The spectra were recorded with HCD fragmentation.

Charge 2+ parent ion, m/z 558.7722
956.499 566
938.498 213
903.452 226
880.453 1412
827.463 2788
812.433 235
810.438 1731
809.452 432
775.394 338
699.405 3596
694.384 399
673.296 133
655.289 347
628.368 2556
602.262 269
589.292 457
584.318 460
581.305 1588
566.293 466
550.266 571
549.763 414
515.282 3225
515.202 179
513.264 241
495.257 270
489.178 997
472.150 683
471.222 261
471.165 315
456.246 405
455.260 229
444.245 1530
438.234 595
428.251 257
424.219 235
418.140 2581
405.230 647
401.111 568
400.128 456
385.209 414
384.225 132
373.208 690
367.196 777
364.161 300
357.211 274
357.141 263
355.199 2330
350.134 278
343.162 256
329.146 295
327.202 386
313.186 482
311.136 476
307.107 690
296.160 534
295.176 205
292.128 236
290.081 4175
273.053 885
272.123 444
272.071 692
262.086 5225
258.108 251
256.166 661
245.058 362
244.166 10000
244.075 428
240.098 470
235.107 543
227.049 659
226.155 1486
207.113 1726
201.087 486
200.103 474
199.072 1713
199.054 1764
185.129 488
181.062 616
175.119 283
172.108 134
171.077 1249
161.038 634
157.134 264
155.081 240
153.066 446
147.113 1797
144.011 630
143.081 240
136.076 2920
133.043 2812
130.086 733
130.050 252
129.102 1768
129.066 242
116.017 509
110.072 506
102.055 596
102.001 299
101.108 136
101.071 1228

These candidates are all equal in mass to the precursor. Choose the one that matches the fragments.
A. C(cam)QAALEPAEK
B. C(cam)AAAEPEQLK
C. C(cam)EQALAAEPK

C fits best. Matching the b and y ions to the spectrum gives 4 for A, 2 for B and 14 for C.

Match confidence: secure
Peak assignments: 101.071 (imm Q) | 101.108 (imm K) | 102.055 (imm E) | 129.102 (y_1-H2O) | 130.086 (y_1-NH3) | 133.043 (a_1) | 143.081 (internal AA) | 147.113 (y_1) | 157.134 (internal AL-CO) | 172.108 (internal QA-CO) | 185.129 (internal AL) | 200.103 (internal QA) | 201.087 (internal AE) | 226.155 (y_2-H2O) | 240.098 (internal EQ-H2O) | 244.166 (y_2) | 256.166 (internal ALA) | 258.108 (internal EQ) | 262.086 (a_2) | 272.071 (b_2-H2O) | 272.123 (internal AAE) | 290.081 (b_2) | 311.136 (internal EQA-H2O) | 313.186 (internal QAL) | 327.202 (internal ALAA) | 329.146 (internal EQA) | 355.199 (y_3-H2O) | 373.208 (y_3) | 384.225 (internal QALA) | 385.209 (internal LAAE) | 400.128 (b_3-H2O) | 401.111 (b_3-NH3) | 405.230 (y_8-H2O++) | 418.140 (b_3) | 444.245 (y_4) | 471.165 (b_4-H2O) | 472.150 (b_4-NH3) | 489.178 (b_4) | 515.282 (y_5) | 549.763 (prec-H2O++) | 602.262 (b_5) | 628.368 (y_6) | 655.289 (b_6-H2O) | 673.296 (b_6) | 699.405 (y_7) | 809.452 (y_8-H2O) | 810.438 (y_8-NH3) | 827.463 (y_8) | 938.498 (y_9-H2O) | 956.499 (y_9)